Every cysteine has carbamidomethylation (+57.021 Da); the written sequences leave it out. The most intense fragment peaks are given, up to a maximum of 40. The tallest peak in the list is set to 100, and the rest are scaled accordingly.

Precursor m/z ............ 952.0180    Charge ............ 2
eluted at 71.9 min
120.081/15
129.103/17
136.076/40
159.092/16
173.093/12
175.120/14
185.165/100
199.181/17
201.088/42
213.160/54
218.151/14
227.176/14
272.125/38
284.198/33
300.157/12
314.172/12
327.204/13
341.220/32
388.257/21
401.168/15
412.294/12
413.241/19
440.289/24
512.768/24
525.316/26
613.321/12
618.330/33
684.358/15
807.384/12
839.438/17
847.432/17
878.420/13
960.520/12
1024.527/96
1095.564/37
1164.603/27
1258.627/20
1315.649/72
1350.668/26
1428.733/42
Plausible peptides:
  LLNVIGEPIDHLADLDR [90%]
Elemental formula: C84H139N23O27 | Precursor error: +0.2 ppm | Matched intensity: 17% | Cleavages seen: 7 of 16 | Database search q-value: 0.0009 | Order taken from the database: G6-E7, P8-D10, H11-D16
Peaks accounted for: 175.120 y1; 839.438 y7; 1164.603 y10; 1350.668 y12; 227.176 b2; 341.220 b3; 440.289 b4; 199.181 a2; 412.294 a4

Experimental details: Recorded for this sample: organism: mouse cecal microbiota; treatment: 100% U-13C glucose labelling; medium: deoxygenated M9 medium with 0.3 g/L sodium thioglycolate; setting: anaerobic incubation. Digestion enzyme: trypsin. Recorded with HCD fragmentation (instrument: Orbitrap Fusion Lumos).